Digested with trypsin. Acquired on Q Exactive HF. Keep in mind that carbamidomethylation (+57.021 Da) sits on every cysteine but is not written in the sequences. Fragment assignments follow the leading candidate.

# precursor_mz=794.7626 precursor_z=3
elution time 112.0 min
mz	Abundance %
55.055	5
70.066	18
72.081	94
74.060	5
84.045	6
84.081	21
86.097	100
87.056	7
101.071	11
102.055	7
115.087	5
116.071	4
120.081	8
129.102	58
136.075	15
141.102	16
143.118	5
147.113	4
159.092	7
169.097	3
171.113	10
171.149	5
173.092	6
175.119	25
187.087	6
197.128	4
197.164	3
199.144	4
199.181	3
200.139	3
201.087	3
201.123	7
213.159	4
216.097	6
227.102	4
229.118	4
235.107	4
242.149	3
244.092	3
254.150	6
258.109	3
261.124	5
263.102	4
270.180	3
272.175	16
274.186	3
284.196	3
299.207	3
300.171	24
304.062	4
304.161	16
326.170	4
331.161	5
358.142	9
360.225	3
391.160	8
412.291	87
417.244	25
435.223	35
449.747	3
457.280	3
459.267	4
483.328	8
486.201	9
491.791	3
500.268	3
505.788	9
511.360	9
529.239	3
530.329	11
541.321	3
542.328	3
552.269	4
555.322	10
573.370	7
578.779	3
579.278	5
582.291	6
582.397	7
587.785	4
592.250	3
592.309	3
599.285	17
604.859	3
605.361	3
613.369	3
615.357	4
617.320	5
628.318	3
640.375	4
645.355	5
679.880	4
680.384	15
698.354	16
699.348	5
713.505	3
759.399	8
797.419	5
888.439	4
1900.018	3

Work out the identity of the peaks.
* 175.119 = y1
* 304.161 = y2
* 417.244 = y3
* 530.329 = y4
* 645.355 = y5
* 759.399 = y6
* 888.439 = y7
* 552.269 = y9^2+
* 587.785 = y10^2+
* 299.207 = b3
* 412.291 = b4
* 505.788 = b9^2+
* 555.322 = b10^2+
* 604.859 = b11^2+
* 578.779 = y10-18^2+
* 579.278 = y10-17^2+
* 141.102 = b3-18^2+
* 143.118 = int LG-28
* 171.113 = int LG
* 171.149 = int VV-28
* 173.092 = int AT
* 199.144 = int VV
* 201.123 = int DI-28
* 213.159 = int LV
* 216.097 = int TN
* 229.118 = int DI
* 242.149 = int QL
* 244.092 = int NE
* 258.109 = int EQ
* 270.180 = int VVA
* 284.196 = int LGL
* 358.142 = int PME
* 486.201 = int PMEQ
* 599.285 = int PMEQL
* 698.354 = int PMEQLV
* 70.066 = imm P
* 72.081 = imm V
* 74.060 = imm T
* 84.045 = imm E-18
* 84.081 = imm K-17
* 86.097 = imm L/I
* 87.056 = imm N
* 101.071 = imm Q
* 102.055 = imm E
* 605.361 = b11^2+ isotope

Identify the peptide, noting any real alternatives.
- KLGLPMEQLVVATNENDILER (99%)

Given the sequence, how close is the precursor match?
The computed m/z is 794.7614; the error is therefore +1.5 ppm.